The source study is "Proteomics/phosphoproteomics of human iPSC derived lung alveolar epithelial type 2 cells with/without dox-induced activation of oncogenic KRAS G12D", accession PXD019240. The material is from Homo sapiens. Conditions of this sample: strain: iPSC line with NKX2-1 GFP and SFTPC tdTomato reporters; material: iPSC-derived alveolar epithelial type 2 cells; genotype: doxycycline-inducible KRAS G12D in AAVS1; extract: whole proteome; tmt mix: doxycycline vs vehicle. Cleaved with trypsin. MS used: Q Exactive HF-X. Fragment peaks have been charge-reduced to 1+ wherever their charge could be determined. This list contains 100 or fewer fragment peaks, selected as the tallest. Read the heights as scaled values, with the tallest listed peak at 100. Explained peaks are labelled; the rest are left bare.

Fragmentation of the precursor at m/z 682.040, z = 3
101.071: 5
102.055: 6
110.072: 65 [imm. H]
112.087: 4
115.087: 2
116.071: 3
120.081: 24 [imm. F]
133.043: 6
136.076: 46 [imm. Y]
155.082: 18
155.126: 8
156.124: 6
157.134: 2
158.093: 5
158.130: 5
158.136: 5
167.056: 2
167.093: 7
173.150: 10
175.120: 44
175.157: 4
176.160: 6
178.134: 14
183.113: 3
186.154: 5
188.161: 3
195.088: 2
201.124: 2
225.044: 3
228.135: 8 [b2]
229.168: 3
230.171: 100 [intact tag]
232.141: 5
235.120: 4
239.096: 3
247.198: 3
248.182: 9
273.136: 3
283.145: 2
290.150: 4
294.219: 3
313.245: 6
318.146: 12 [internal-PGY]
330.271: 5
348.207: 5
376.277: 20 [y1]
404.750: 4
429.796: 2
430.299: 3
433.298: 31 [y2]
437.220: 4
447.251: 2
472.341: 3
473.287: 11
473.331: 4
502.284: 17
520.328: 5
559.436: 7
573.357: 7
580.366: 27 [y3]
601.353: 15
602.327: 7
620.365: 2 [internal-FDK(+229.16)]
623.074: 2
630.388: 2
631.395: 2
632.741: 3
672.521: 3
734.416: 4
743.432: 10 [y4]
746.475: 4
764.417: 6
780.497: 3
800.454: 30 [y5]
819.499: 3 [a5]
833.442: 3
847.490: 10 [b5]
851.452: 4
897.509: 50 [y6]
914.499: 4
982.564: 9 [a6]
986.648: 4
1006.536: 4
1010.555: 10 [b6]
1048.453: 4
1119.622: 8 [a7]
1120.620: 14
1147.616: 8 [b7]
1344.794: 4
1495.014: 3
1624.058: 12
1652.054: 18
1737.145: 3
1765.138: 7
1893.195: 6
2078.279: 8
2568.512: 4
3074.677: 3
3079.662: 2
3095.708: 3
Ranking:
1. INFDK(+229.16)YHPGYFGK(+229.16) (99%)
Mods: a TMT 6/10/11-plex tag on K5 and a TMT 6/10/11-plex tag on K13
Theoretical neutral mass: 2043.0984 Da
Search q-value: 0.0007
Protein's organism: Homo sapiens
Observed mass: 2043.098 Da